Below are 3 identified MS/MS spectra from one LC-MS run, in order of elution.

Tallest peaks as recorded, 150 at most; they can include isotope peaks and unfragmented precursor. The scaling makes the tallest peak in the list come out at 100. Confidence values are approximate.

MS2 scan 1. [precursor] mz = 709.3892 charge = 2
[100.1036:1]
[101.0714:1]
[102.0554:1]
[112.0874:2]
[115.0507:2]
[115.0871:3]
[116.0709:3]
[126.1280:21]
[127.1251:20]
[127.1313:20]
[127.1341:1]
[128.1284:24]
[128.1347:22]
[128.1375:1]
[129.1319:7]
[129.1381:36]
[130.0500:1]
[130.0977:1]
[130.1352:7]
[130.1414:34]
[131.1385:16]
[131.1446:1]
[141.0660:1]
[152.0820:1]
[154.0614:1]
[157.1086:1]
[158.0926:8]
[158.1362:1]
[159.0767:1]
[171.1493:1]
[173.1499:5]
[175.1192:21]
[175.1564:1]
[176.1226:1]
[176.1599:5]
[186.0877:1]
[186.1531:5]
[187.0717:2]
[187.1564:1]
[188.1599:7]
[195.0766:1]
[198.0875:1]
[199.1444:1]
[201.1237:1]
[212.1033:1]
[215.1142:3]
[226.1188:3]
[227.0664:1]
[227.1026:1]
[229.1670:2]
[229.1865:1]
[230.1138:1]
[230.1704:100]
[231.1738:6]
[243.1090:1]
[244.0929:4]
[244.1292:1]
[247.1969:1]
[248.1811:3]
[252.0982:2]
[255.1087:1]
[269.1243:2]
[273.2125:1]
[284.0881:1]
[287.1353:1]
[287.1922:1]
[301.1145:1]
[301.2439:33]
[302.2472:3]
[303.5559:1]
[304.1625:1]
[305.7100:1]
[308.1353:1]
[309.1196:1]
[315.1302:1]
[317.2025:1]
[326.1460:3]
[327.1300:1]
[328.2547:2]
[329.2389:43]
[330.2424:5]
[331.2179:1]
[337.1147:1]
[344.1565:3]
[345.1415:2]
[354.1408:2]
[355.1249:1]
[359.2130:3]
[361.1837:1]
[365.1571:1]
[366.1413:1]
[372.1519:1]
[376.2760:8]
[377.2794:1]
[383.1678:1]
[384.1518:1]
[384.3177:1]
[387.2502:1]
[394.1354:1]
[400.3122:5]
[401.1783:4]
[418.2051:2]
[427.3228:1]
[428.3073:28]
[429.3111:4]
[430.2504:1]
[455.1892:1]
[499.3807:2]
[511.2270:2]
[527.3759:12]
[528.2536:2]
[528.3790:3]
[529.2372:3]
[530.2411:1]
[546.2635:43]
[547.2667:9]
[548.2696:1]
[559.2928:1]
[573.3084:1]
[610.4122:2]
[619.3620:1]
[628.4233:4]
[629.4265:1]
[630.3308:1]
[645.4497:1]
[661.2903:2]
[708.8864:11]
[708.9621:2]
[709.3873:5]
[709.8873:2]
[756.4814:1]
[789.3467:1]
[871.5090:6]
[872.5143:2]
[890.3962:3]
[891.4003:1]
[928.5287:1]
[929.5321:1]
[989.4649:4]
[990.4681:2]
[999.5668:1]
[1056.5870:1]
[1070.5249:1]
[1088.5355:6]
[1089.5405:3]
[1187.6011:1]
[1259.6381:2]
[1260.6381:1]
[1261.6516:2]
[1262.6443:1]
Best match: (+229.16)-VVVTQDGAGGER selected as M+1
Conf.: 99%
Peak identities: 230.1704 tag ion, 329.2389 b1+, 546.2635 y6+, 129.1381 tag reporter, 130.1414 tag reporter, 301.2439 a1+, 428.3073 b2+, 128.1284 tag reporter, 128.1347 tag reporter, 175.1192 y1+, 126.1280 tag reporter, 127.1251 tag reporter, 127.1313 tag reporter, 131.1385 tag reporter, 527.3759 b3+, 708.8864 precursor++, 547.2667 y6+ iso1, 158.0926 y1-NH3+, 129.1319 tag reporter, 130.1352 tag reporter, 231.1738 tag ion iso1, 1088.5355 y11+, 871.5090 b6+, 709.3873 precursor++ iso1, 400.3122 a2+, 330.2424 b1+ iso1, 429.3111 b2+ iso1, 401.1783 y4-NH3+, 989.4649 y10+, 628.4233 b4+, 244.0929 internal QD, 529.2372 y6-NH3+, 1089.5405 y11+ iso1, 890.3962 y9+, 302.2472 a1+ iso1, 344.1565 y3-NH3+, 528.3790 b3+ iso1, 112.0874 imm(R-NH3), 345.1415 internal TQD, 610.4122 b4-H2O+, 990.4681 y10+ iso1, 709.8873 precursor++ iso2, 187.0717 internal GE, 499.3807 a3+, 528.2536 y6-H2O+, 872.5143 b6+ iso1, 115.0507 internal GG, 661.2903 y7+, 418.2051 y4+, 159.0767 internal GE-CO, 287.1353 y2-NH3+, 301.1145 internal QDG, 131.1446 tag reporter, 327.1300 internal TQD-H2O, 230.1138 internal TQ, 186.0877 internal GAG, 212.1033 internal TQ-H2O, 928.5287 b7+, 171.1493 internal VV-CO, 756.4814 b5+, 999.5668 b8+, 361.1837 y3+, 929.5321 b7+ iso1, 629.4265 b4+ iso1, 199.1444 internal VV, 372.1519 internal QDGA, 530.2411 y6-NH3+ iso1, 102.0554 imm(E), 157.1086 y1-H2O+, 891.4003 y9+ iso1, 315.1302 internal AGGE, 128.1375 tag reporter, 127.1341 tag reporter, 1070.5249 y11-H2O+, 176.1226 y1+ iso1, 789.3467 y8+, 304.1625 y2+, 101.0714 imm(Q), 548.2696 y6+ iso2, 243.1090 internal GAGG, 1056.5870 b9+, 201.1237 internal VT

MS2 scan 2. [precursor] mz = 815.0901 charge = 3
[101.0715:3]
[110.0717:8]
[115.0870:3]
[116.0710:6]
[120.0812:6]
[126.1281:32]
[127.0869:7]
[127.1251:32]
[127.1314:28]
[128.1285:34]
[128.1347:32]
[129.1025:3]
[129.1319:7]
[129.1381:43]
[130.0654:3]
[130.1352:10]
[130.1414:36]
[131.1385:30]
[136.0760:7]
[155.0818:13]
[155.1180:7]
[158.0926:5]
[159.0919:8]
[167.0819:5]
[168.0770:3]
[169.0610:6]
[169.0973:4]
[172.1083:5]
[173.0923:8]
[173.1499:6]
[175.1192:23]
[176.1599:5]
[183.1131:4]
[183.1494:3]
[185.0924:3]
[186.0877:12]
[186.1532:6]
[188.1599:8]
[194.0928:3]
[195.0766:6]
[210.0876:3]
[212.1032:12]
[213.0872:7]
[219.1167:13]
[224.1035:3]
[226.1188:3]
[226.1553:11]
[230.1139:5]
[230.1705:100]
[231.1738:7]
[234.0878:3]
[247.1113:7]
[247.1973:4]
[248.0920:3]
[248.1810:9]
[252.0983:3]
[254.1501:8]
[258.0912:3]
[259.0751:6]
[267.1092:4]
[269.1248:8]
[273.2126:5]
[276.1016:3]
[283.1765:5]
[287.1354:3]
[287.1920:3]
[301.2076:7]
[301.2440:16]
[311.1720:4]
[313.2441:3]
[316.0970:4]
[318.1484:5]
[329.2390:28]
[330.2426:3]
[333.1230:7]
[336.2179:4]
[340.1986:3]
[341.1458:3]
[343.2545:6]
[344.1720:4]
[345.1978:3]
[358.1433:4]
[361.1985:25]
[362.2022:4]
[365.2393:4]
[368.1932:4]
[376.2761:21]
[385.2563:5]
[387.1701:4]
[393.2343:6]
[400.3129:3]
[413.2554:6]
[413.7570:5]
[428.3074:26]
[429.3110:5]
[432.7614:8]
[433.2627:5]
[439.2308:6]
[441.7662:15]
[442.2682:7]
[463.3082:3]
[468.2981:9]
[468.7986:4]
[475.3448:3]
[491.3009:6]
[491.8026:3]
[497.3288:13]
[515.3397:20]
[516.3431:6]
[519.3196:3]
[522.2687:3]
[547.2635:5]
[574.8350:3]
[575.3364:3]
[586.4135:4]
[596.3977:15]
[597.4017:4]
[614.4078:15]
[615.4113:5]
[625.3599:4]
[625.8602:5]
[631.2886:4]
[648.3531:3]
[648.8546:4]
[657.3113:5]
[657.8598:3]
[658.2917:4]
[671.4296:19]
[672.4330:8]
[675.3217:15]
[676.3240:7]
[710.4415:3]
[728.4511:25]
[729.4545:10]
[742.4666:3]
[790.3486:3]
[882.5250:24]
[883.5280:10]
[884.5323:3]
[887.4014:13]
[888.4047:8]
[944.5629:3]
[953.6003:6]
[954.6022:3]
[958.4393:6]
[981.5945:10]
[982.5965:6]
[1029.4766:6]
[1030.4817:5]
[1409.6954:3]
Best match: (+229.16)-VVSVGGPGVGQM(+15.99)VAAPDQGEWR selected as M+2
Conf.: 99%
Peak identities: 230.1705 tag ion, 129.1381 tag reporter, 130.1414 tag reporter, 128.1285 tag reporter, 127.1251 tag reporter, 126.1281 tag reporter, 128.1347 tag reporter, 131.1385 tag reporter, 127.1314 tag reporter, 329.2390 b1+, 428.3074 b2+, 728.4511 b6+, 361.1985 y2+, 882.5250 b8+, 175.1192 y1+, 515.3397 b3+, 671.4296 b5+, 301.2440 a1+, 675.3217 y5+, 596.3977 b4-H2O+, 614.4078 b4+, 887.4014 y7+, 497.3288 b3-H2O+, 212.1032 internal GGP, 729.4545 b6+ iso1, 883.5280 b8+ iso1, 130.1352 tag reporter, 981.5945 b9+, 254.1501 internal PGV, 269.1248 internal GGPG, 672.4330 b5+ iso1, 159.0919 imm(W), 888.4047 y7+ iso1, 231.1738 tag ion iso1, 333.1230 internal GQM(+15.99), 129.1319 tag reporter, 676.3240 y5+ iso1, 1029.4766 y9+, 953.6003 a9+, 982.5965 b9+ iso1, 439.2308 internal PGVGQ, 516.3431 b3+ iso1, 958.4393 y8+, 657.3113 y5-H2O+, 429.3110 b2+ iso1, 547.2635 y4+, 158.0926 y1-NH3+, 318.1484 internal M(+15.99)VA, 1030.4817 y9+ iso1, 615.4113 b4+ iso1, 597.4017 b4-H2O+ iso1, 658.2917 y5-NH3+, 362.2022 y2+ iso1, 311.1720 internal VGGP, 344.1720 y2-NH3+, 586.4135 a4+, 884.5323 b8+ iso2, 101.0715 imm(Q), 330.2426 b1+ iso1, 954.6022 a9+ iso1, 710.4415 b6-H2O+, 400.3129 a2+, 790.3486 y6+, 341.1458 internal PDQ

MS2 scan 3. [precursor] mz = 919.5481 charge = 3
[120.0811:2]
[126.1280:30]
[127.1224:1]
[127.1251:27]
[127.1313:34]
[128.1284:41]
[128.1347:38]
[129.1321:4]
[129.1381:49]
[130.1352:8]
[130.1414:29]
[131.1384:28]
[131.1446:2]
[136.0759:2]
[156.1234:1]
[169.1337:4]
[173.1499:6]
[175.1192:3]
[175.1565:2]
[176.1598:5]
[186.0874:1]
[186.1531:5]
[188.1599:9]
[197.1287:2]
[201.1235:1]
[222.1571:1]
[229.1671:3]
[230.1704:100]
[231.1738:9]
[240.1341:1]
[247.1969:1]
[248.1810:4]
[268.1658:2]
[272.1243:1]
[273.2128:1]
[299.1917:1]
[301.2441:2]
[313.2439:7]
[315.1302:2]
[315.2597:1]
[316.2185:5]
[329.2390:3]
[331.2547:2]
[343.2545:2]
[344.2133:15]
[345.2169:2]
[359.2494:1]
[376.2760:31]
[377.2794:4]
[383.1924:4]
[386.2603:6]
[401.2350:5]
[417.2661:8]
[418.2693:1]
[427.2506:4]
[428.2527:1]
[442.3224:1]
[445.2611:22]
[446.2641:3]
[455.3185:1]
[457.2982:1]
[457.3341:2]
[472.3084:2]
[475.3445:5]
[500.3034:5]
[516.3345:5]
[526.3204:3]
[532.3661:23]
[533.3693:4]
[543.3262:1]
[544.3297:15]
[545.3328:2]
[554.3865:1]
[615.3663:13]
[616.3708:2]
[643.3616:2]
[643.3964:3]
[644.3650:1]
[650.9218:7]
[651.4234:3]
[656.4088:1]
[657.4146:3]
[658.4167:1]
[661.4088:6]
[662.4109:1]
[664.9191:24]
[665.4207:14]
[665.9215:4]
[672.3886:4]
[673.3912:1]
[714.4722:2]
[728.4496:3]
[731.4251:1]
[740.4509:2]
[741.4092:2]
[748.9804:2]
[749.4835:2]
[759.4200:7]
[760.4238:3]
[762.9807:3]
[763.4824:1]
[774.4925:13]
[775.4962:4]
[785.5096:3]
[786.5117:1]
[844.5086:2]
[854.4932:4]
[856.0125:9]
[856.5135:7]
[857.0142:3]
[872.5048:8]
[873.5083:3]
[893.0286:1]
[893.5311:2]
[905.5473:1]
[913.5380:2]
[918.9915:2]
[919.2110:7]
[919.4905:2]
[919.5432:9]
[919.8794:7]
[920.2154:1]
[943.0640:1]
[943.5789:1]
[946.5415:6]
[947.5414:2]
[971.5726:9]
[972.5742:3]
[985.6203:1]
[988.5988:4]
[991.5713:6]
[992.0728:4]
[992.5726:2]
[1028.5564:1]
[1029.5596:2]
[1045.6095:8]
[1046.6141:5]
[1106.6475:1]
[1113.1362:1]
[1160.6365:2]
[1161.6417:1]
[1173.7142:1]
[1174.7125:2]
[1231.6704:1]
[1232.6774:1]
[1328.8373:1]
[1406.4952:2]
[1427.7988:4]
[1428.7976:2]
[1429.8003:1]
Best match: (+229.16)-NTVAGSLVK(+229.16)PVADVGDLEGVK(+229.16) selected as M+1
Conf.: 99%
Peak identities: 230.1704 tag ion, 129.1381 tag reporter, 128.1284 tag reporter, 128.1347 tag reporter, 127.1313 tag reporter, 376.2760 y1+, 126.1280 tag reporter, 130.1414 tag reporter, 131.1384 tag reporter, 127.1251 tag reporter, 664.9191 b9++, 532.3661 y3+, 445.2611 b2+, 344.2133 b1+, 544.3297 b3+, 665.4207 b9++ iso1, 615.3663 b4+, 774.4925 y5+, 919.5432 precursor+++ iso1, 231.1738 tag ion iso1, 971.5726 b8+, 856.0125 b13++, 417.2661 a2+, 872.5048 b7+, 130.1352 tag reporter, 1045.6095 y8+, 856.5135 b13++ iso1, 919.8794 precursor+++ iso2, 919.2110 precursor+++, 759.4200 b6+, 946.5415 y7+, 661.4088 y4+, 991.5713 b16++, 475.3445 y2+, 516.3345 a3+, 316.2185 a1+, 1046.6141 y8+ iso1, 992.0728 b16++ iso1, 672.3886 b5+, 665.9215 b9++ iso2, 377.2794 y1+ iso1, 533.3693 y3+ iso1, 129.1321 tag reporter, 775.4962 y5+ iso1, 427.2506 b2-H2O+, 854.4932 b7-H2O+, 383.1924 internal PVAD, 1427.7988 y12+, 169.1337 internal PV-CO, 857.0142 b13++ iso2, 972.5742 b8+ iso1, 446.2641 b2+ iso1, 526.3204 b3-H2O+, 873.5083 b7+ iso1, 762.9807 b11++, 643.3964 y4-H2O+, 760.4238 b6+ iso1, 1428.7976 y12+ iso1, 741.4092 b6-H2O+, 545.3328 b3+ iso1, 947.5414 y7+ iso1, 616.3708 b4+ iso1, 268.1658 internal PVA, 992.5726 b16++ iso2, 197.1287 internal PV, 844.5086 a7+, 457.3341 y2-H2O+, 913.5380 precursor-NH3+++, 131.1446 tag reporter, 345.2169 b1+ iso1, 893.5311 y13++ iso1, 1160.6365 y9+, 920.2154 precursor+++ iso3, 893.0286 y13++, 656.4088 b9-NH3++, 359.2494 y1-NH3+, 662.4109 y4+ iso1, 455.3185 internal K(+229.16)P, 763.4824 b11++ iso1, 1231.6704 y10+, 201.1235 internal TV, 1106.6475 y18++, 1429.8003 y12+ iso2, 272.1243 internal DVG, 1161.6417 y9+ iso1, 673.3912 b5+ iso1, 731.4251 a6+, 1328.8373 b9+, 905.5473 b14++, 428.2527 b2-H2O+ iso1, 1232.6774 y10+ iso1, 127.1224 tag reporter, 418.2693 a2+ iso1, 554.3865 internal VK(+229.16)P, 943.5789 a8+

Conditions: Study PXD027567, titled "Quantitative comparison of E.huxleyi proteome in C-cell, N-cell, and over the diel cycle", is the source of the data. The sample was obtained from Emiliania huxleyi. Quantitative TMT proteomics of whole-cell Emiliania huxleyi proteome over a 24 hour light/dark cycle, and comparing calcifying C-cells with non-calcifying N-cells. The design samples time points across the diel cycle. Digested with trypsin. MS instrument: Q Exactive HF | fragmentation: HCD.